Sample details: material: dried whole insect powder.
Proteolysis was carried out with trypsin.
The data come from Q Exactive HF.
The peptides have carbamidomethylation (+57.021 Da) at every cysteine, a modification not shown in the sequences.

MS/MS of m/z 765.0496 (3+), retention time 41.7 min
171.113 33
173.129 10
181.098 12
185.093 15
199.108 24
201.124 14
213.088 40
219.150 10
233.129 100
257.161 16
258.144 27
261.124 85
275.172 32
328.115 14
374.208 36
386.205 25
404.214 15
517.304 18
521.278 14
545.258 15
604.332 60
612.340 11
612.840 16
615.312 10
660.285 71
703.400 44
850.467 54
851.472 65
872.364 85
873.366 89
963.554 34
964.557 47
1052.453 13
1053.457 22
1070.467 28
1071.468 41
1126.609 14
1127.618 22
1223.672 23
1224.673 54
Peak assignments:
275.17 y2
404.21 y3
517.30 y4
604.33 y5
703.40 y6
850.47 y7
963.55 y8
1126.61 y9
1223.67 y10
612.34 y10^2
545.26 b5
660.29 b6
872.36 b8
1070.47 b10
257.16 y2-H2O
258.14 y2-NH3
386.21 y3-H2O
1052.45 b10-H2O
171.11 PT-CO internal
173.13 SL-CO internal
181.10 PT-H2O internal
185.09 DP-CO internal
199.11 PT internal
201.12 SL internal
213.09 DP internal
233.13 PY-CO internal
261.12 PY internal
328.12 DPD internal
374.21 PYL internal
521.28 PYLF internal
612.84 y10^2 iso1
873.37 b8 iso1
Leading candidate: KTEGEDPDPTPYLFVSLEQK
Match confidence: near certain
PTMs: none
Calculated mass: 2292.1162 Da
Explained intensity: 80%
Backbone bonds with an ion: 12 of 19
Protein: Myosin heavy chain isoform L (Mhc, A0A1B1NJ80)
Position in protein: 7-26